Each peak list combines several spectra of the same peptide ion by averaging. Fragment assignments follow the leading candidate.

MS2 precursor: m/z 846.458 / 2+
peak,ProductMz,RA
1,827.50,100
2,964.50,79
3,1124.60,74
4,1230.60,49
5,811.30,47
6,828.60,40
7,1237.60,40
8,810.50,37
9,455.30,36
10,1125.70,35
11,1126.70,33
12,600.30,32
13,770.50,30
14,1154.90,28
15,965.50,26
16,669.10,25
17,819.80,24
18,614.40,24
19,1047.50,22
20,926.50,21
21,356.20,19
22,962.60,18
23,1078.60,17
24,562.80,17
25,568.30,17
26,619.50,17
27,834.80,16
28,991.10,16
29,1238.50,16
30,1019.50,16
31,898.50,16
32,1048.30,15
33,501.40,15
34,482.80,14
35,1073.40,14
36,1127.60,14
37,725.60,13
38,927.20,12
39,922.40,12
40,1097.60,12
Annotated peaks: 356.20 = b_3; 455.30 = b_4; 482.80 = y_9++; 501.40 = y_4; 562.80 = y_10++; 568.30 = b_5; 614.40 = y_5; 619.50 = y_11++; 669.10 = y_12++; 725.60 = y_13++; 770.50 = y_7; 810.50 = y_8-NH3; 827.50 = y_8; 828.60 = y_8 13C; 922.40 = b_8; 964.50 = y_9; 965.50 = y_9 13C; 1078.60 = b_10; 1124.60 = y_10; 1125.70 = y_10 13C; 1237.60 = y_11; 1238.50 = y_11 13C
Top hit: C(+39.99)VIVLC(+57.02)HGGVINVLR
Estimated probability: 99%
Could also be: n/a
Modifications: cyclised carbamidomethylation on C1 and carbamidomethylation on C6 | Calculated mass: 1690.9011 Da | Share of listed intensity explained: 63% | Protein match: Probable phosphatase C1687.21 (SPAC1687.21, O94461) | Protein's organism: Schizosaccharomyces pombe | Order not shown by the fragments: C1-V2, G9-V10, N12-R15

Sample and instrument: Sample origin: Schizosaccharomyces pombe. Which fragmentation method? CID. Fragments were measured at unit resolution, so match them within 0.5 m/z.